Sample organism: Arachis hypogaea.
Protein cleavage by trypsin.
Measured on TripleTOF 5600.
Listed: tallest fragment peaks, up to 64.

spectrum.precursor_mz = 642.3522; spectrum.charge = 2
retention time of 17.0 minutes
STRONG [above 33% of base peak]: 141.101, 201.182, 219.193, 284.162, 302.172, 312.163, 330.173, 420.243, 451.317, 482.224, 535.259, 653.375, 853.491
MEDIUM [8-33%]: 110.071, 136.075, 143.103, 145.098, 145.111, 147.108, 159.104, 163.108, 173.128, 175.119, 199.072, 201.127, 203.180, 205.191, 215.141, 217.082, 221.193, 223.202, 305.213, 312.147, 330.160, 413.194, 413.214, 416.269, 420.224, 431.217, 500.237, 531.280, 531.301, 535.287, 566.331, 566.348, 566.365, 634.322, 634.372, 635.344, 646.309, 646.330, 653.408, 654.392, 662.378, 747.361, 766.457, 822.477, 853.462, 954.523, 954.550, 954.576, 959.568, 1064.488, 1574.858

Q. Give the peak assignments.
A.
- y1 +K[+304.2054], 451.317
- y2 +D, 566.348
- y3 +S, 653.375
- y4 +L, 766.457
- y5 +S, 853.491
- y6 +T, 954.550
- b2 +[+42.0106]-SS, 217.082
- b3 +L, 330.160
- b4 +T, 431.217
- b2-H2O, 199.072
- b5-H2O, 500.237
- a3, 302.172
- tag ion, 305.213

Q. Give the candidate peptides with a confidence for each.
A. [+42.0106]-SSLTSLSDK[+304.2054] (high, 99%)

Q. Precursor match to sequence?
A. The mass error is -1.9 ppm, as the calculated m/z is 642.3534.